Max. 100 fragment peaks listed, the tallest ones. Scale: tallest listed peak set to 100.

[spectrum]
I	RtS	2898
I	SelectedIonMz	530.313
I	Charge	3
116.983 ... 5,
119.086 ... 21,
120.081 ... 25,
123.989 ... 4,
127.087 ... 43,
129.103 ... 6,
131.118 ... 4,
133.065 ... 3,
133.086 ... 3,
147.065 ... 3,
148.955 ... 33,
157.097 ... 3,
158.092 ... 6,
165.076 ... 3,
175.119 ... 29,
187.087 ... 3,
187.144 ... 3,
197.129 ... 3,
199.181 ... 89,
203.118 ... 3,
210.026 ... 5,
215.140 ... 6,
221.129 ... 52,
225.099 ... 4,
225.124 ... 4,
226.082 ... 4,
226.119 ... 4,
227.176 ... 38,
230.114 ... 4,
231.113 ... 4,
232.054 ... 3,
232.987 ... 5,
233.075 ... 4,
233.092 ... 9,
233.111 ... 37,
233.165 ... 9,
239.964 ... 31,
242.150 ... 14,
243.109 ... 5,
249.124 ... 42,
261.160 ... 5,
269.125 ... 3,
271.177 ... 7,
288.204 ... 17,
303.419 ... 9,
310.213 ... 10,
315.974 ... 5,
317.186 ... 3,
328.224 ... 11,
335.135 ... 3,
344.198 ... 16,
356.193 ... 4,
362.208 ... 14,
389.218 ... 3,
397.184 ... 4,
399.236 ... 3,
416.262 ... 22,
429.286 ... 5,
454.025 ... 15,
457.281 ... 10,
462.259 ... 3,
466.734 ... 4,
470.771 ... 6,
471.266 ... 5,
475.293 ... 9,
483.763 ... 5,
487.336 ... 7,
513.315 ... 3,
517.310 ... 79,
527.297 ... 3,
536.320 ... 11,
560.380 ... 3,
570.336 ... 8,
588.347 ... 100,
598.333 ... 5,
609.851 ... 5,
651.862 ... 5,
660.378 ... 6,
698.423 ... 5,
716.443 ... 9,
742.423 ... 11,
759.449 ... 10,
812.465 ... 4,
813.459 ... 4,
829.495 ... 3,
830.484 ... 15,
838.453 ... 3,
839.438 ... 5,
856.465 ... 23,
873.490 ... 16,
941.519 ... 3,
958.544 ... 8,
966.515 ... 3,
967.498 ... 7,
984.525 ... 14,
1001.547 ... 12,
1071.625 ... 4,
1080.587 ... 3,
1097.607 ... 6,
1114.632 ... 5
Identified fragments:
588.347: y5
199.181: a2
517.310: y4
221.129: internal-TF-CO
249.124: internal-TF
227.176: b2
175.119: y1
120.081: F immonium
856.465: y7-NH3
416.262: y3
288.204: y2
873.490: y7
344.198: internal-LTF-H2O
830.484: b7
984.525: y8-NH3
242.150: internal-LQ
362.208: internal-LTF
1001.547: y8
328.224: b3
742.423: y6-NH3
310.213: b3-H2O
457.281: b4-H2O
759.449: y6
716.443: b6
233.165: internal-FL-CO
475.293: b4
570.336: y5-H2O
271.177: y2-NH3
215.140: internal-LT
1097.607: y9-NH3
158.092: y1-NH3
698.423: b6-H2O
1114.632: y9
261.160: internal-FL
243.109: internal-QN
231.113: internal-TF-H2O
230.114: internal-TQ
813.459: b7-NH3
356.193: internal-LQN
812.465: b7-H2O
399.236: y3-NH3
389.218: internal-FLQ
527.297: internal-LQNK[+43.0058]
187.144: internal-LT-CO
197.129: internal-LT-H2O
Possible sequences:
#1 LLTFLQNK[+43.0058]ATQLR [0.90]
Modifications: carbamylation on K8; Chemical formula: C71H121N21O20; Theoretical neutral mass: 1587.9097 Da; From protein: Transketolase (tktA, A0A0S4KS21); Location: 10-22; Precursor neutral mass: 1587.917 Da

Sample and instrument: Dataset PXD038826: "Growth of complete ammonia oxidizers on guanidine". The biological material was derived from Candidatus Nitrospira inopinata. Proteins were cut into peptides with trypsin. Precursors were fragmented using HCD; instrument: Q Exactive HF.